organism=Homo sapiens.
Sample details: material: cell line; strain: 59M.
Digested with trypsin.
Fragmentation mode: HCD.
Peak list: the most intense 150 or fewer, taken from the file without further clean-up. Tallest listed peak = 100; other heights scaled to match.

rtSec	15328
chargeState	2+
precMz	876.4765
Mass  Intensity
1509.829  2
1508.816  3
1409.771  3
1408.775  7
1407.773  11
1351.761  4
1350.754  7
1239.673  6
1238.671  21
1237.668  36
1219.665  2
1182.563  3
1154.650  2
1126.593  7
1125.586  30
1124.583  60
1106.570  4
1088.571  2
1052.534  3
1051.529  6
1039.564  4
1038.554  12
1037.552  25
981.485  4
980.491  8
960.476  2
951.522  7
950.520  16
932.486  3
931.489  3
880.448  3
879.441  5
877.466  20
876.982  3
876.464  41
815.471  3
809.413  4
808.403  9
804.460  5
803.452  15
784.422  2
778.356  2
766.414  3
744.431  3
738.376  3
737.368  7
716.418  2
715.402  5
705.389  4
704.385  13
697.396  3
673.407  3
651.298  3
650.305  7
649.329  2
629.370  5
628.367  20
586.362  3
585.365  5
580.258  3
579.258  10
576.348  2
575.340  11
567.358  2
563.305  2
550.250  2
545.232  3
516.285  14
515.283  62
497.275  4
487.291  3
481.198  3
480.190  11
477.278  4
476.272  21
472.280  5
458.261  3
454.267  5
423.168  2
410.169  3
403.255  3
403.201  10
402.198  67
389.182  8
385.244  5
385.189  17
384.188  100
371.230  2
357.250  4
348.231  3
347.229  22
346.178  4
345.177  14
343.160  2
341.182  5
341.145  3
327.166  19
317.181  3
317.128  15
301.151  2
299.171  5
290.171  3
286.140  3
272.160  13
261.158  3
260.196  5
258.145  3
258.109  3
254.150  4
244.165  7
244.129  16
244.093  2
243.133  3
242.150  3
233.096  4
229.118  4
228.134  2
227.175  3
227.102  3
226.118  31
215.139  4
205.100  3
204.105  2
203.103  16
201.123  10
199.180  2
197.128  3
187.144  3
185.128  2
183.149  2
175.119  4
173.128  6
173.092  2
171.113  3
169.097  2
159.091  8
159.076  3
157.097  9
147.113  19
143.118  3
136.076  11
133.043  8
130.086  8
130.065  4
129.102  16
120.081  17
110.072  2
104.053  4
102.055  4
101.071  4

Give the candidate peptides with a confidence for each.
[+43.0058]-SLTGLLSSFVEVESIK
Confidence: very high

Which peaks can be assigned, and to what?
b4-H2O at 384.188; b4 at 402.198; b5 at 515.283; y10 at 1124.583; y11 at 1237.668; b2-H2O at 226.118; y10 iso1 at 1125.586; y9 at 1037.552; y3 at 347.229; y4 at 476.272; y11 iso1 at 1238.671; b6 at 628.367; b3-H2O at 327.166; y1 at 147.113; b4-H2O iso1 at 385.189; immonium F at 120.081; y8 at 950.520; y1-H2O at 129.102; b2 at 244.129; y7 at 803.452; b3 at 345.177; b5 iso1 at 516.285; y6 at 704.385; int(LTG) at 272.160; y9 iso1 at 1038.554; y13 at 1407.773; y5 at 575.340; b4 iso1 at 403.201; int(LS) at 201.123; y1-NH3 at 130.086; y13 iso1 at 1408.775; y8 iso1 at 951.522; y10 iso2 at 1126.593; y12 at 1350.754; y11 iso2 at 1239.673; int(LS-CO) at 173.128; b7 at 715.402; b6 iso1 at 629.370; int(LTGL) at 385.244; y2 at 260.196; y7 iso1 at 804.460; immonium E at 102.055; int(LT) at 215.139; y10-H2O at 1106.570; int(VE) at 229.118; y6 iso1 at 705.389; b5-H2O at 497.275; y12 iso1 at 1351.761; y9 iso2 at 1039.564; b3 iso1 at 346.178; int(LTG-H2O) at 254.150; y4 iso1 at 477.278; b9-H2O at 931.489; y4-H2O at 458.261; int(GL-CO) at 143.118; a3 at 317.181; int(GL) at 171.113; y13 iso2 at 1409.771; int(LL) at 227.175; int(LT-CO) at 187.144; a5 at 487.291; int(TG) at 159.076; int(LT-H2O) at 197.128; y3 iso1 at 348.231; y14 at 1508.816; b9-H2O iso1 at 932.486; b8-H2O at 784.422; y5 iso1 at 576.348; int(LL-CO) at 199.180; int(GLLS) at 371.230; y11-H2O at 1219.665; y14 iso1 at 1509.829

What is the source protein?
E3 ubiquitin-protein ligase UBR4 (UBR4, Q5T4S7), residues 4240 to 4255.

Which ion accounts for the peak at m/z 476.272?
Ion y4 is the peak at m/z 476.272: the last 4 residues (ESIK), charge 1+.

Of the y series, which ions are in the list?
y1, y2, y3, y4, y5, y6, y7, y8, y9, y10, y11, y12, y13 and y14.

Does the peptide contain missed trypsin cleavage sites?
None.